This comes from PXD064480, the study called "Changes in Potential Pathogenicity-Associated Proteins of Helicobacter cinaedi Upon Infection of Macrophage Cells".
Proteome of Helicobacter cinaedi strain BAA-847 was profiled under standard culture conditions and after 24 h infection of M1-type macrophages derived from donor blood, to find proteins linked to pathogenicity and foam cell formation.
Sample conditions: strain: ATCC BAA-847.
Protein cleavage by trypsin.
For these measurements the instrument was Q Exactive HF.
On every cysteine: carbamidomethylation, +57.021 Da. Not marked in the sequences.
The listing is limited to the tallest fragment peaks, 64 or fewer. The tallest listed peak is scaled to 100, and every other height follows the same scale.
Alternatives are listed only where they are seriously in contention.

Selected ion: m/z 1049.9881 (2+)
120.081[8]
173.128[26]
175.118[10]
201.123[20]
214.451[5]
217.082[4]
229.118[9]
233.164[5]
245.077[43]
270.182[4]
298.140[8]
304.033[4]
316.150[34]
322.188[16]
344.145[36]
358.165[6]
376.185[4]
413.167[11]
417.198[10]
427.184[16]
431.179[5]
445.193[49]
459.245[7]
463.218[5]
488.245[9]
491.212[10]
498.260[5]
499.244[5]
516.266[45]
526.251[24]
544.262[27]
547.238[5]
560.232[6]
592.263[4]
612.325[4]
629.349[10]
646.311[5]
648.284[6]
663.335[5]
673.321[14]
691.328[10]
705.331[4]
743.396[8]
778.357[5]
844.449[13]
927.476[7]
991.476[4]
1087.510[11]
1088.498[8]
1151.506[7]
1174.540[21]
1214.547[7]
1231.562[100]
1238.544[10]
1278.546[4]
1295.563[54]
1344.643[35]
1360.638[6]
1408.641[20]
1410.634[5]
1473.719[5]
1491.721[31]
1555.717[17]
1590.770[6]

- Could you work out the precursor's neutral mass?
  2097.962 Da, which is the difference m/z − 1.00728 multiplied by 2.

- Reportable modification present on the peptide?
  Yes: oxidation on M11.

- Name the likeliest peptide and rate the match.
  SIDEVFIGSCM(ox)TNIGHFR
Confidence: confident, 99%

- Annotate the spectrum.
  {"F immonium": 120.08, "a2+": 173.13, "y1+": 175.12, "b2+": 201.12, "int(DE-CO)": 217.08, "int(ID)": 229.12, "int(DE)": 245.08, "b3-H2O+": 298.14, "b3+": 316.15, "y2+": 322.19, "int(DEV)": 344.15, "int(EVF)": 376.19, "a4+": 417.20, "b4-H2O+": 427.18, "b4+": 445.19, "y3+": 459.25, "int(DEVF)": 491.21, "y4-H2O+": 498.26, "y4-NH3+": 499.24, "y4+": 516.27, "b5-H2O+": 526.25, "b5+": 544.26, "y5-NH3+": 612.33, "y5+": 629.35, "y11++": 648.28, "a6+": 663.34, "b6-H2O+": 673.32, "b6+": 691.33, "y6+": 743.40, "y13++": 778.36, "y7+": 844.45, "y8-CH4SO+": 927.48, "y8+": 991.48, "y9-CH4SO+": 1087.51, "y9+": 1151.51, "y10-CH4SO+": 1174.54, "y11-CH4SO+": 1231.56, "y10+": 1238.54, "y11-NH3+": 1278.55, "y11+": 1295.56, "y12-CH4SO+": 1344.64, "y12+": 1408.64, "y13-CH4SO+": 1491.72, "y13+": 1555.72}

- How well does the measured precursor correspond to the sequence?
  The deviation from the calculated m/z of 1049.9879 is +0.2 ppm.

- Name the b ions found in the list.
  b2, b3, b4, b5 and b6.

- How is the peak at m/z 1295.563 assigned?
  It is y11+ at m/z 1295.563: the last 11 residues (GSCMTNIGHFR), charge 1+.